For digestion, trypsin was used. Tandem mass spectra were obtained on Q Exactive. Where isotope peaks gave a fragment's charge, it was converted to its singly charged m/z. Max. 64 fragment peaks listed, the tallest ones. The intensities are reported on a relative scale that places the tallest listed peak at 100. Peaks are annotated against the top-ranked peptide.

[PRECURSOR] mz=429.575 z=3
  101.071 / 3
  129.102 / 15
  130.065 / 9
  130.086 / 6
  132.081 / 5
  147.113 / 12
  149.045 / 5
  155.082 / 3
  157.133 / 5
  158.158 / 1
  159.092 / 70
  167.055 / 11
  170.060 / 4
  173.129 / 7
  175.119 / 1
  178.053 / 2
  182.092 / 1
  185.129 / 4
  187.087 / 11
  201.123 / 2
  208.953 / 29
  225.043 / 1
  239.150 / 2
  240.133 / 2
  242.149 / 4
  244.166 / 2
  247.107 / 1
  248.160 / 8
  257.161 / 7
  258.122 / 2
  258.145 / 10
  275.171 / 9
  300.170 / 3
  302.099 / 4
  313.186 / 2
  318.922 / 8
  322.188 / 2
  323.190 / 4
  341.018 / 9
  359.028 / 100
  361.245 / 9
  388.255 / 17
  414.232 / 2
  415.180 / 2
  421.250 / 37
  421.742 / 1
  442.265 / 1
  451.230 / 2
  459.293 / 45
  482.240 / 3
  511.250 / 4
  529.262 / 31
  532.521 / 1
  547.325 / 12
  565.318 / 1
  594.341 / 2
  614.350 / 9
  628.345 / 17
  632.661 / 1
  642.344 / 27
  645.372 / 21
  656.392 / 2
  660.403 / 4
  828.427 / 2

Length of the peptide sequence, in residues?
11 residues in total.

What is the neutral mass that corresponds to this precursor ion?
First m/z − 1.00728, then × 3: 1285.703 Da.

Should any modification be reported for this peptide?
No, there is none to report.

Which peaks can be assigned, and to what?
159.092 W immonium; 459.293 y4; 529.262 b5; 642.344 b6; 645.372 y5; 388.255 y3; 628.345 y5-NH3; 129.102 y1-H2O; 147.113 y1; 258.145 y2-NH3; 275.171 y2; 614.350 a6; 257.161 y2-H2O; 130.086 y1-NH3; 157.133 internal AL-CO; 302.099 internal EGD; 185.129 internal AL; 511.250 b5-H2O; 323.190 y5++; 242.149 internal LQ; 101.071 Q immonium; 300.170 internal IW; 258.122 internal WA; 415.180 internal EGDI; 828.427 b7; 313.186 internal ALQ; 414.232 b4; 442.265 y4-NH3

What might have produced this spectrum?
KVEGDIWALQK (prob. 99%)

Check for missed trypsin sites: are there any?
Missed cleavage count: 1; located after K1.

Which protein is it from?
Large ribosomal subunit protein mL49 (MRPL49, Q13405), residues 112 to 122.

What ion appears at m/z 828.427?
Assignment for m/z 828.427: b7, i.e. the first 7 residues (KVEGDIW), charge 1+.